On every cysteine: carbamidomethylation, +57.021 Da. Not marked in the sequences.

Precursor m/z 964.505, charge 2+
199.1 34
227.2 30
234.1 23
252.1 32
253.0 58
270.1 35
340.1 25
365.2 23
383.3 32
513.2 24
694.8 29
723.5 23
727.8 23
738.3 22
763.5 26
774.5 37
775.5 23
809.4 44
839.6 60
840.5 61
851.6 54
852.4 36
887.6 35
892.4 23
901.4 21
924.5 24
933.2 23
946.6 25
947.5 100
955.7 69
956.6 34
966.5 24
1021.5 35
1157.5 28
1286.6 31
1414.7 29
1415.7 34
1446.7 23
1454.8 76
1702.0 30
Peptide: IISSIEQK(+8)EENK(+8)GGEDK(+8)
Match probability: 0.99
Alternative assignments: none in contention
Modified residues: a heavy SILAC label on K8, a heavy SILAC label on K12 and a heavy SILAC label on K17; Chemical formula: C61[13C]18H134N16[15N]6O32; Source protein: 14-3-3 protein epsilon (YWHAE, P62258); Location: 62-78; Protein's organism: Homo sapiens; Neutral mass: 1926.995 Da
Peak assignments:
1454.8 b13-H2O
955.7 precursor-H2O^2+
851.6 y15^2+
887.6 b16^2+
270.1 y2
1021.5 y9
199.1 a2
1415.7 b12
383.3 b4-H2O
252.1 y2-H2O
227.2 b2
1702.0 y15
1414.7 y12
1157.5 y10
763.5 y7
513.2 y5
892.4 y8
727.8 b13-H2O^2+

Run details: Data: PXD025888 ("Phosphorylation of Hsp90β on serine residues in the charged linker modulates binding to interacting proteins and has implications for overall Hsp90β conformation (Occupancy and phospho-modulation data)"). The sample material stems from Homo sapiens. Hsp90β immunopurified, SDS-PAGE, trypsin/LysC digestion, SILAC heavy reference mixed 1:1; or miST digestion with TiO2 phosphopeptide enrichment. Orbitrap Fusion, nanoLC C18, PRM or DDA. Instrument | Orbitrap Fusion. Fragment masses are of low resolution, good to about 0.5 m/z.